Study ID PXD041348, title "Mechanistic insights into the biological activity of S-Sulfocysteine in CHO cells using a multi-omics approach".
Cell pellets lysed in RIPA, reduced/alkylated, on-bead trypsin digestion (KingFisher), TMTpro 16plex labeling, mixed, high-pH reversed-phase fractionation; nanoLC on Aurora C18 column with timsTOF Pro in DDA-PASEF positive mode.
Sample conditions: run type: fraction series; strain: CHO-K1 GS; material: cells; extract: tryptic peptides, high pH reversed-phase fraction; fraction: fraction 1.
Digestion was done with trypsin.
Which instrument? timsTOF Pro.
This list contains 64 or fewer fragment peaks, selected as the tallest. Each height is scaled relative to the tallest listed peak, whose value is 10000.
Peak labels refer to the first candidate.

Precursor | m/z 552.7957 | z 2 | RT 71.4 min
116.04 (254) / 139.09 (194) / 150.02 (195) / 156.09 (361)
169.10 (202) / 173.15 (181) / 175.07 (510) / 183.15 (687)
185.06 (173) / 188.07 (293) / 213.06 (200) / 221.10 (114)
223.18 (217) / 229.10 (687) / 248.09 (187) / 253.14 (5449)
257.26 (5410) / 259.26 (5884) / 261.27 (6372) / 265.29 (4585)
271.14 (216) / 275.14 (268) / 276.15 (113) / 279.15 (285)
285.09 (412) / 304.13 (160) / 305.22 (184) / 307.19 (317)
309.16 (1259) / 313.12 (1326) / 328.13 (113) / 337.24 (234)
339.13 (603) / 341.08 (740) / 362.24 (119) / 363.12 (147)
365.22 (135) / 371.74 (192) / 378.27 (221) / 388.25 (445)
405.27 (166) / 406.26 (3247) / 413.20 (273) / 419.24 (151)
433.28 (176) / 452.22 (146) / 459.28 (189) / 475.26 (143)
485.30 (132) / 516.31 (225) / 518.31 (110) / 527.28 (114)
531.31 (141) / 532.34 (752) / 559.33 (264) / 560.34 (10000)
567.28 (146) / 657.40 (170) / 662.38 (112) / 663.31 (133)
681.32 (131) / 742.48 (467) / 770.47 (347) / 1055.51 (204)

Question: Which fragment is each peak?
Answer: b3 at 560.34, b1 at 406.26, a3 at 532.34, a5 at 742.48, b5 at 770.47, internal-PLSD at 413.20, a1 at 378.27, y2 at 248.09, b4 at 657.40, b2-18 at 485.30, y7-18 at 681.32

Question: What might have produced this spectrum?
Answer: [TMTpro]-TPGPLSDN (very likely, 95%)

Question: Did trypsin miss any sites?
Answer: No missed cleavages.

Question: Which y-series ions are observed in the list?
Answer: y2.

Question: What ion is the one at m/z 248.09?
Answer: The annotation at m/z 248.09 is y2, which stands for the last 2 residues (DN), charge 1+.

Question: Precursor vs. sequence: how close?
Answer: Error in ppm: -1.4 (calculated m/z 552.7964).